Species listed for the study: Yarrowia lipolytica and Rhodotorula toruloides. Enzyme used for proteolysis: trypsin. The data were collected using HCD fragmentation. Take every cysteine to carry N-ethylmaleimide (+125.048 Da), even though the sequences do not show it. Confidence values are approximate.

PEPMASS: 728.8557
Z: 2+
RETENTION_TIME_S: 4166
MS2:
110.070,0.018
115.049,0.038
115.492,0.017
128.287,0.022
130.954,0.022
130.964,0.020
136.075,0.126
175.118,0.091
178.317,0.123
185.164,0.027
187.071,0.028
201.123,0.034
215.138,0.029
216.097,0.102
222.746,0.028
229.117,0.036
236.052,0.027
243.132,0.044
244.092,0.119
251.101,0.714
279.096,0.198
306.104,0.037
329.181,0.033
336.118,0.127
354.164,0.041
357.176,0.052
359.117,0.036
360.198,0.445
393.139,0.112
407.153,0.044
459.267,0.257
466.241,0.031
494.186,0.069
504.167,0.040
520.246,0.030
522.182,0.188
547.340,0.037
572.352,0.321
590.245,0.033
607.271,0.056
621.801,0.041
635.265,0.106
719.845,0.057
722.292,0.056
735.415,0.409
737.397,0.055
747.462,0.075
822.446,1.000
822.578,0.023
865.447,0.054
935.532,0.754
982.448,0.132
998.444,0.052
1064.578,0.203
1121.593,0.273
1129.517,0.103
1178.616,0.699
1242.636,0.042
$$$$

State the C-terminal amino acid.
That is arginine (R).

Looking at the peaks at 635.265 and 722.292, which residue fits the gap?
Spacing 87.027 -> serine (S), residue mass 87.032.

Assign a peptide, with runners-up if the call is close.
#1 DYGGELSYLVGQR - 99%

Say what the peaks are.
* 115.049 = int. GG
* 136.075 = immonium Y
* 175.118 = y1
* 187.071 = int. GE
* 201.123 = int. LS
* 215.138 = int. EL-CO
* 243.132 = int. EL
* 244.092 = int. GGE
* 251.101 = a2
* 279.096 = b2
* 336.118 = b3
* 357.176 = int. GGEL
* 360.198 = y3
* 393.139 = b4
* 407.153 = int. YGGE
* 459.267 = y4
* 494.186 = a5
* 504.167 = b5-H2O
* 522.182 = b5
* 572.352 = y5
* 607.271 = a6
* 635.265 = b6
* 719.845 = precursor-H2O^2
* 722.292 = b7
* 735.415 = y6
* 822.446 = y7
* 935.532 = y8
* 998.444 = b9
* 1064.578 = y9
* 1121.593 = y10
* 1178.616 = y11

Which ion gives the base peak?
m/z 822.446: y7, the last 7 residues (SYLVGQR), charge 1+.

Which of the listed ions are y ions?
y1, y3, y4, y5, y6, y7, y8, y9, y10 and y11.

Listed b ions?
b2, b3, b4, b5, b6, b7 and b9.

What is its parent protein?
Glycoside hydrolase family 16 protein (Rt10032_c02g1056, A0A511K9N0, Rhodotorula toruloides), residues 430 to 442; number of other genes with the same peptide: 3.